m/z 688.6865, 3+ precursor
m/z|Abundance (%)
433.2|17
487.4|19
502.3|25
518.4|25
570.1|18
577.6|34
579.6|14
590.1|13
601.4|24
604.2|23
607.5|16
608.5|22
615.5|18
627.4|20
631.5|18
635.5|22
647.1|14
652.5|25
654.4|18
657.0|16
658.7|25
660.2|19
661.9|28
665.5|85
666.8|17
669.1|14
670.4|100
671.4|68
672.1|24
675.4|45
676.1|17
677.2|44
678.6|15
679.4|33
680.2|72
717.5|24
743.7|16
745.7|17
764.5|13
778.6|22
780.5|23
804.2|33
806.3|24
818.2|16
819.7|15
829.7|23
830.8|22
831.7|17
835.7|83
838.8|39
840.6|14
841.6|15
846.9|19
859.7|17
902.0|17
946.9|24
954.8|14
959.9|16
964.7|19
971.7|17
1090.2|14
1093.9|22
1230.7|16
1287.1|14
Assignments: 502.3 b5; 518.4 y4; 604.2 y10 2+; 615.5 b11 2+; 631.5 b6; 665.5 y5; 717.5 y12 2+ or a7; 778.6 y6; 835.7 y7; 838.8 b15 2+; 840.6 b8-H2O; 841.6 b8-NH3; 959.9 b17 2+; 964.7 y8; 971.7 b9; 1093.9 y9
Suggested sequence: TTAEVENLLEEGIFEIEK
Confidence: 99%
Mods: none; Explained intensity: 29%; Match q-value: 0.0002; Residues the ladder does not order: T1-V5, N7-L8, I16-E17

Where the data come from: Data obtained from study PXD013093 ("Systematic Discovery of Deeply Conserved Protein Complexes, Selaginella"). The sample material stems from Selaginella moellendorffii. Recorded for this sample: run type: fraction series; material: green tissue; extract: native protein extract, size exclusion chromatography; fraction: SEC fraction 03. The digestion used trypsin. Acquisition was done on Orbitrap Fusion Lumos. Expect fragment mass errors of up to 0.5 m/z.